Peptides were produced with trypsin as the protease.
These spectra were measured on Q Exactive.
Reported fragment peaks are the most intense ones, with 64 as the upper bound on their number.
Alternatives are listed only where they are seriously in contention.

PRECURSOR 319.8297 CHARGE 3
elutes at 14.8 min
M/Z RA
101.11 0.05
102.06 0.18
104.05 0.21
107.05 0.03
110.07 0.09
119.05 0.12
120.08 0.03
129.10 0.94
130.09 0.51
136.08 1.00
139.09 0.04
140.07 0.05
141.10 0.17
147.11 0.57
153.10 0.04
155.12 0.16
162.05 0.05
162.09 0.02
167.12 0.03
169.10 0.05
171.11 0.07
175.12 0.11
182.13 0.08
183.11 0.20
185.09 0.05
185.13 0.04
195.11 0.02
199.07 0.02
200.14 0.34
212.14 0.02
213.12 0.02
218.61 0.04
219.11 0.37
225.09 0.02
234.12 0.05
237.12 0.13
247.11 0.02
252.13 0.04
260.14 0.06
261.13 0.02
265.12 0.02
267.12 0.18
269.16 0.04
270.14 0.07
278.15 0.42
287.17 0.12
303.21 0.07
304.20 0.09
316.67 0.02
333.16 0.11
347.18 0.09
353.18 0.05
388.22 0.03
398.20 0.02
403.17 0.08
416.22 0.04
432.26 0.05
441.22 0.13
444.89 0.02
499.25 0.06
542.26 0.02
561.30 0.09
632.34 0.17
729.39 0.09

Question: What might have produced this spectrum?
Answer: KASETYMK - 0.99

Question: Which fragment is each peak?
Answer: 101.11 a1 | 102.06 Imm-E | 104.05 Imm-M | 129.10 y1-H2O | 130.09 y1-NH3 | 136.08 Imm-Y | 147.11 y1 | 182.13 b2-H2O | 183.11 b2-NH3 | 200.14 b2 | 237.12 internal-TY-CO | 247.11 internal-TY-H2O | 260.14 y2-H2O | 261.13 y2-NH3 | 265.12 internal-TY | 269.16 b3-H2O | 270.14 b3-NH3 | 278.15 y2 | 287.17 b3 | 388.22 a4 | 398.20 b4-H2O | 416.22 b4 | 441.22 y3 | 499.25 b5-H2O | 542.26 y4
Probable co-eluting peptide: NIPAEEKR (3+), giving 175.12 y1 | 303.21 y2 | 432.26 y3 | 561.30 y4 | 632.34 y5 | 729.39 y6